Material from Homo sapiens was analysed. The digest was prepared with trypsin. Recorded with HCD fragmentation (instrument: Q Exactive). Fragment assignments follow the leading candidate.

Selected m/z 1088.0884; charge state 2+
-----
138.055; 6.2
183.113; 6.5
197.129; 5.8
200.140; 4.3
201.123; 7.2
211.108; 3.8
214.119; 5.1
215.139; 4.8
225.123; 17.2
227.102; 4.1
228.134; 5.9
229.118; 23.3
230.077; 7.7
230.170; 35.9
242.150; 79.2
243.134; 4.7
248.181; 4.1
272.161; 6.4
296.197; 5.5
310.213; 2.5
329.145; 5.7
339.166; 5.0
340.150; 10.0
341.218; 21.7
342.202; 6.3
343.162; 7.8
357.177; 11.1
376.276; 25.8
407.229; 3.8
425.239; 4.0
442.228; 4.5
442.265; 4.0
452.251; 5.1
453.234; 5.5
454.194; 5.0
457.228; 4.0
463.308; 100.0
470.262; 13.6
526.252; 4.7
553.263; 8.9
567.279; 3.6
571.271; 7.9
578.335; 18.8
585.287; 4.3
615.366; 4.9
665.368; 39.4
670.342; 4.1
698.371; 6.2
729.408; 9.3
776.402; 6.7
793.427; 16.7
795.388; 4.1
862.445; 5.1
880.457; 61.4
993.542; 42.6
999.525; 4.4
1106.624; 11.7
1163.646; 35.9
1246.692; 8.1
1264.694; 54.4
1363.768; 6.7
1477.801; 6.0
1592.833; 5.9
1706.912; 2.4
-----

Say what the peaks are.
376.276,y1 +K[+229.1629]
463.308,y2 +S
578.335,y3 +D
665.368,y4 +S
793.427,y5 +Q
880.457,y6 +S
993.542,y7 +L
1106.624,y8 +L
1163.646,y9 +G
1264.694,y10 +T
1363.768,y11 +V
1477.801,y12 +N
1592.833,y13 +D
242.150,b2 +LQ
341.218,b3 +V
470.262,b4 +E
698.371,b6 +LD
776.402,y5-NH3
862.445,y6-H2O
1246.692,y10-H2O
225.123,b2-NH3
452.251,b4-H2O
453.234,b4-NH3
795.388,b7-NH3
442.265,a4
183.113,int VT-H2O
200.140,int QV-CO
201.123,int VT
211.108,int VE-H2O
214.119,int NV
215.139,int EL-CO
228.134,int QV
229.118,int VE
230.077,int DN
243.134,int EL
272.161,int TGL
329.145,int DNV
339.166,int QVE-H2O
342.202,int VEL
343.162,int LDN
357.177,int QVE
442.228,int LDNV
457.228,int VELD
230.170,tag ion

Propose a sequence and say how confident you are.
LQVELDNVTGLLSQSDSK[+229.1629] (confidence 0.99)

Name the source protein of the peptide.
Myosin-9 (MYH9, P35579), residues 1278 to 1295.